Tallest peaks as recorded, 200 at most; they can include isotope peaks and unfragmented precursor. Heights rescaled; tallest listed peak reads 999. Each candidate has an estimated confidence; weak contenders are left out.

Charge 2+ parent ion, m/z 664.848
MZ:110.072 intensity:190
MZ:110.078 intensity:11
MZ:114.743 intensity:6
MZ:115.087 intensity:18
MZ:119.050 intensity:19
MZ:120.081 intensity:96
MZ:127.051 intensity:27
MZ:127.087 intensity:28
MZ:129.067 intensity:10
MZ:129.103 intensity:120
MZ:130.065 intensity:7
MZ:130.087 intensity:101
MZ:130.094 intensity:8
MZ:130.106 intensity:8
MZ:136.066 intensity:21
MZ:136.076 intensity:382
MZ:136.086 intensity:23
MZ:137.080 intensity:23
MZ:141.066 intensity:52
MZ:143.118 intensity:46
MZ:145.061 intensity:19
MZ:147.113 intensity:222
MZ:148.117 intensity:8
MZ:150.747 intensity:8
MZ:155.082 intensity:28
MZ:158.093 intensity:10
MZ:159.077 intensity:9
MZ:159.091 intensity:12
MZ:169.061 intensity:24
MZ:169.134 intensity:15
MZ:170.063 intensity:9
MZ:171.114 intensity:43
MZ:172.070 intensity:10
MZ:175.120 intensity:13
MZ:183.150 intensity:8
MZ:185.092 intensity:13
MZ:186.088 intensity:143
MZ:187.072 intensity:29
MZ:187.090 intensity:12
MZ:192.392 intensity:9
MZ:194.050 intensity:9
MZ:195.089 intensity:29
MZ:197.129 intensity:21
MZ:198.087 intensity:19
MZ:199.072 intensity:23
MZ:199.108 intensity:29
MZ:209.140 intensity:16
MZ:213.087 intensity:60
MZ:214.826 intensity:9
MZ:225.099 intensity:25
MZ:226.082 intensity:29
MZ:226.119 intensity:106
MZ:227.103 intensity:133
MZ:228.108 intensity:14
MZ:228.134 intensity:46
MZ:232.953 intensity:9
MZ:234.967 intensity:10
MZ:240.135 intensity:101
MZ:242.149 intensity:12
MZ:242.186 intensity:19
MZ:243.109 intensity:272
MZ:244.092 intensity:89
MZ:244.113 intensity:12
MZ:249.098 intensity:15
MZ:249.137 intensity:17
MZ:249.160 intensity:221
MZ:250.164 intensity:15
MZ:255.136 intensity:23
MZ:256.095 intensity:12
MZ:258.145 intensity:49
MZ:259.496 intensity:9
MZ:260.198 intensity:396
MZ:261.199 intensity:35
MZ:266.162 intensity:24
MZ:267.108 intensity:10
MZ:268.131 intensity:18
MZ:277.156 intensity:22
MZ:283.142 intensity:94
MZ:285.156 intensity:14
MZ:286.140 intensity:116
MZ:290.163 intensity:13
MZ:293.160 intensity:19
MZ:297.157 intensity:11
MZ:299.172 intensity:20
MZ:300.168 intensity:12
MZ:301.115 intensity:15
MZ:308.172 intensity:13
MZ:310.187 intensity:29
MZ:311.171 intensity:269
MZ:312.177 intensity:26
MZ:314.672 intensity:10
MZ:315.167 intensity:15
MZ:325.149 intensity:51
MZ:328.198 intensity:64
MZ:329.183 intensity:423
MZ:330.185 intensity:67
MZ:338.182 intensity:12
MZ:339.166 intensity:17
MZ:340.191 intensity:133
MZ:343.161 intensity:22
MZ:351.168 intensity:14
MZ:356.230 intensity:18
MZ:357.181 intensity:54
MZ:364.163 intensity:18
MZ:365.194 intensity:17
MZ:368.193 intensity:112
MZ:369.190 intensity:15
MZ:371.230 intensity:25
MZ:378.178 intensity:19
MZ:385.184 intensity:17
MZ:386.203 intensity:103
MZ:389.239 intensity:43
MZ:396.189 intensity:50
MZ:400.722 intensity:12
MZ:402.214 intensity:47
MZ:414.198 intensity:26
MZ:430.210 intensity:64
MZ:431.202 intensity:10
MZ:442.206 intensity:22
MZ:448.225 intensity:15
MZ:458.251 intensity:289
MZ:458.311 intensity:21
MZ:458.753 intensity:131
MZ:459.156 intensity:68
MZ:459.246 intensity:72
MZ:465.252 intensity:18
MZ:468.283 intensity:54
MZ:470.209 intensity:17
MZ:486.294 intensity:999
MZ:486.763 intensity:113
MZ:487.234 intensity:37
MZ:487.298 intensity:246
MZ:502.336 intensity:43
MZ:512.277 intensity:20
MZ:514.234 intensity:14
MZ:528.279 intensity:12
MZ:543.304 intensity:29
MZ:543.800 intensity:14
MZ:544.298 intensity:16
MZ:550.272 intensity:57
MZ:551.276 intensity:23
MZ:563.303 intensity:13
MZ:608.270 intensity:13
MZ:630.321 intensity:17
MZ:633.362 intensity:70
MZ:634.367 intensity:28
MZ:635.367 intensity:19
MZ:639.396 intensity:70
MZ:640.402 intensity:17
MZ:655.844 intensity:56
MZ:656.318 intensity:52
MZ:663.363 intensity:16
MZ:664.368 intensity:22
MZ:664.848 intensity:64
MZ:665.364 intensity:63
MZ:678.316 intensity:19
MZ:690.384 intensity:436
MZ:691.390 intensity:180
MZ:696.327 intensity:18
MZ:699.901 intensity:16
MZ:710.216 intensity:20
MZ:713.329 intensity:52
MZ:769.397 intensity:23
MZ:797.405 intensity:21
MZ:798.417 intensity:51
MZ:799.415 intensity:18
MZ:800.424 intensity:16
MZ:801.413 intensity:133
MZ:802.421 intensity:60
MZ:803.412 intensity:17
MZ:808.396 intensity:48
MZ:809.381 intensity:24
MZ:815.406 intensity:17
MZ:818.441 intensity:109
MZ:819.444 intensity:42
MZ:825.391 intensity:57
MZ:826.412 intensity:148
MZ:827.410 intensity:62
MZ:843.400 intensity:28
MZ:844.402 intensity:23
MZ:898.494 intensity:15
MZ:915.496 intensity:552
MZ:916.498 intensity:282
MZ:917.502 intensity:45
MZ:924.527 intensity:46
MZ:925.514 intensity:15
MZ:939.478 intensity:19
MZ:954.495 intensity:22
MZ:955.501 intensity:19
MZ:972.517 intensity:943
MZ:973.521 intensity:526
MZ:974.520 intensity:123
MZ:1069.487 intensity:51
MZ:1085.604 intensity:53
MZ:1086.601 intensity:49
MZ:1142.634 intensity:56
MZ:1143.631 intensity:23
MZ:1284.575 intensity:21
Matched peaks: 147.11 y1 +K, 260.20 y2 +L, 389.24 y3 +E, 486.29 y4 +P, 633.36 y5 +F, 690.38 y6 +G, 818.44 y7 +Q, 915.50 y8 +P, 458.25 y8++, 972.52 y9 +G, 486.76 y9++, 1085.60 y10 +L, 543.30 y10++, 1142.63 y11 +G, 187.07 b2 +AN(deam), 244.09 b3 +G, 357.18 b4 +L, 414.20 b5 +G, 696.33 b8 +PQG, 843.40 b9 +F, 1069.49 b11 +PE, 129.10 y1-H2O, 130.09 y1-NH3, 242.19 y2-H2O, 371.23 y3-H2O, 468.28 y4-H2O, 801.41 y7-NH3, 400.72 y7-H2O++, 563.30 y11-NH3++, 169.06 b2-H2O, 226.08 b3-H2O, 339.17 b4-H2O, 396.19 b5-H2O, 678.32 b8-H2O, 825.39 b9-H2O, 159.08 a2, 329.18 a4, 386.20 a5, 815.41 a9, 655.84 parent-H2O++, 664.85 parent++, 127.09 internal-GP-CO, 143.12 internal-GL-CO, 155.08 internal-GP, 158.09 internal-QG-CO, 171.11 internal-GL, 186.09 internal-QG, 199.11 internal-PE-CO, 226.12 internal-PQ, 227.10 internal-PE, 228.13 internal-GLG, 283.14 internal-GPQ, 286.14 internal-N(deam)GL, 343.16 internal-N(deam)GLG, 430.21 internal-PQGF, 120.08 imm F, 148.12 y1 isotope, 187.09 internal-QG isotope, 228.11 internal-PE isotope, 261.20 y2 isotope, 330.19 a4 isotope, 458.75 y8++ isotope, 487.30 y4 isotope, 543.80 y10++ isotope, 544.30 y10++ 2nd isotope, 634.37 y5 isotope, 635.37 y5 2nd isotope, 691.39 y6 isotope, 802.42 y7-NH3 isotope, 819.44 y7 isotope, 844.40 b9 isotope, 916.50 y8 isotope, 917.50 y8 2nd isotope, 973.52 y9 isotope, 974.52 y9 2nd isotope, 1086.60 y10 isotope, 1143.63 y11 isotope
Top candidate: AN(deam)GLGPQGFPELK, 99%
Modified residues: deamidation on N2
Chemical formula: C60H93N15O19
Matched intensity: 67%
Backbone bonds with an ion: 11 of 12
Protein match: Uroporphyrinogen decarboxylase (UROD, P06132)
Protein positions: 3-15
Measured neutral mass: 1327.681 Da
Stretches of unproven order: A1-N2

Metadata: The sample under study is from Homo sapiens. These are HCD spectra.